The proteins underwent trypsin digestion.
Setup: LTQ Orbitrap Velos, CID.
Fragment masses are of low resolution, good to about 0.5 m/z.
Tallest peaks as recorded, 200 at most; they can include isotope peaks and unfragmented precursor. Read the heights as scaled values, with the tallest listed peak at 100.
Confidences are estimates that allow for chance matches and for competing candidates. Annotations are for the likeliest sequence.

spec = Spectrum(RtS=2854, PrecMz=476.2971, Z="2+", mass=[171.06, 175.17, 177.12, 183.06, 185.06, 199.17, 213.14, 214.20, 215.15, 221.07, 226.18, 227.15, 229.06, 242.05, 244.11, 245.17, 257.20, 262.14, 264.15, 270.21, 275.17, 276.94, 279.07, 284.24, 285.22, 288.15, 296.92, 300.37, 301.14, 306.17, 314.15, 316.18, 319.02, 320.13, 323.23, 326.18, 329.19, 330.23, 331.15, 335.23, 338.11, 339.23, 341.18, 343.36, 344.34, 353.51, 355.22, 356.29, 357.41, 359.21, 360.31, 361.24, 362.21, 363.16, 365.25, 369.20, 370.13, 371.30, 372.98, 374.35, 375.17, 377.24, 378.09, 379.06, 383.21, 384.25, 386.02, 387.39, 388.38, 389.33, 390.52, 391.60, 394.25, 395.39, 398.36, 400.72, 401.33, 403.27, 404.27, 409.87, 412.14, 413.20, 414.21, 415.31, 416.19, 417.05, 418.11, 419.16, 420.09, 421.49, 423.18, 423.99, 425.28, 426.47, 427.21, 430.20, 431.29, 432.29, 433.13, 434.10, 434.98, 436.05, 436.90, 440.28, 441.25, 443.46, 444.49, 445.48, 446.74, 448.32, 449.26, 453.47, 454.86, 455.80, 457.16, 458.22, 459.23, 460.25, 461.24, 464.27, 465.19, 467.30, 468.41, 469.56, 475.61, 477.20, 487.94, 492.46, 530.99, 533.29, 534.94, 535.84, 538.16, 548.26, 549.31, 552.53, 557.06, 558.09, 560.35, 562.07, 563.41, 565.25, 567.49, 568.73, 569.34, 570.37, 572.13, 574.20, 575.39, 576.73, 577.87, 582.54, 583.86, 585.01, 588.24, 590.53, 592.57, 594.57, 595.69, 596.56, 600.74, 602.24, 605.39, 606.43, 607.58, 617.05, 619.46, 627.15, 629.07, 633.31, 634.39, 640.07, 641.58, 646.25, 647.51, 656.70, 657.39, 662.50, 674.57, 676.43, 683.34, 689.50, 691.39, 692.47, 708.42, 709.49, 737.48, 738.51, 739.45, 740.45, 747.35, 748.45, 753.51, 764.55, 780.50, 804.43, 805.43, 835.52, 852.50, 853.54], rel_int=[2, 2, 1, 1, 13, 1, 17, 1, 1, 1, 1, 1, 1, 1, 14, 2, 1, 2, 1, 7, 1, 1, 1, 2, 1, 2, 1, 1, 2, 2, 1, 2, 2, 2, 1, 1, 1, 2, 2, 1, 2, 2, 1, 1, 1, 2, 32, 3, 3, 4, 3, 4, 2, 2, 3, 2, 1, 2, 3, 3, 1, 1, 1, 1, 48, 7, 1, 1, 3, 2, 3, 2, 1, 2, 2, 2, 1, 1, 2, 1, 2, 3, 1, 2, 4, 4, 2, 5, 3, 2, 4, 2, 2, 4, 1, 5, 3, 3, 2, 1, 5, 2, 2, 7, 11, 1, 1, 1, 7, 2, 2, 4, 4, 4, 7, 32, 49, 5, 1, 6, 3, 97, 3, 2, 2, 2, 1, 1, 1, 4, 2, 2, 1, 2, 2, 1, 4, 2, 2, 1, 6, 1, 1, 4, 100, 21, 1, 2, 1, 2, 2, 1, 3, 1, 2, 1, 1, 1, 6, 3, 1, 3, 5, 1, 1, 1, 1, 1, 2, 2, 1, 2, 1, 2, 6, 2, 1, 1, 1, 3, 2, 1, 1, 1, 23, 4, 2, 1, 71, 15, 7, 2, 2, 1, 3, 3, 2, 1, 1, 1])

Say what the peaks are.
244.11 (y2 +PK) | 359.21 (y3 +D) | 569.34 (y5 +PI) | 739.45 (y7 +GI) | 213.14 (b2 +VL) | 270.21 (b3 +G) | 383.21 (b4 +I) | 708.42 (b7 +PID) | 365.25 (b4-H2O) | 185.06 (a2) | 467.30 (parent-H2O²⁺) | 384.25 (b4 13C) | 570.37 (y5 13C) | 709.49 (b7 13C) | 740.45 (y7 13C)

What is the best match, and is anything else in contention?
VLGIPIDPK (prob. 99%)

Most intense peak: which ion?
It is y5 at m/z 569.34: the last 5 residues (PIDPK), charge 1+.

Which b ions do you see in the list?
b2, b3, b4 and b7.

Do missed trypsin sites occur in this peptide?
Missed sites: 0.

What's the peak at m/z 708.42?
m/z: 708.42 | Ion: b7 | Description: the first 7 residues (VLGIPID), charge 1+